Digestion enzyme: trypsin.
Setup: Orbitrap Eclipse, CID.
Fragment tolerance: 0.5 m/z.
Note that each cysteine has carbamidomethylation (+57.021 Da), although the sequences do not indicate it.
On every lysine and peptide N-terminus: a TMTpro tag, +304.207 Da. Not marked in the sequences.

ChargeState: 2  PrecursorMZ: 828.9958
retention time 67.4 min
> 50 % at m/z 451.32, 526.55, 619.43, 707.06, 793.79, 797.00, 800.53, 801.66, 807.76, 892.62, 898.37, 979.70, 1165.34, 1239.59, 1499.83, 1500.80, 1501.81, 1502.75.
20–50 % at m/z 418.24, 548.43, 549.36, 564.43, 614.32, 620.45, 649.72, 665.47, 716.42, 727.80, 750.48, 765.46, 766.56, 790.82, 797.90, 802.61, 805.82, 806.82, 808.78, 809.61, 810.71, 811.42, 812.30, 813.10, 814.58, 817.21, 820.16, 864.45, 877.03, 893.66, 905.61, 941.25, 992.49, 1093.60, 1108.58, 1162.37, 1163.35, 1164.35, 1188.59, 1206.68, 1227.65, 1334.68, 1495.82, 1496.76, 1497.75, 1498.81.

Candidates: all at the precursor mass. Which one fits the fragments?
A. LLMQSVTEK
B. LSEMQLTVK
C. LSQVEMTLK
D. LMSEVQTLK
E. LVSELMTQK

D: LMSEVQTLK. b and y ion matches: 7 for A, 8 for B, 9 for C, 15 for D and 6 for E.

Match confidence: firm
Identified fragments: 451.32 y1, 564.43 y2, 665.47 y3, 892.62 y5, 1108.58 y7, 1239.59 y8, 418.24 b1, 549.36 b2, 765.46 b4, 864.45 b5, 992.49 b6, 1093.60 b7, 1206.68 b8, 1188.59 b8-H2O, 820.16 parent-H2O^2, 893.66 y5 13C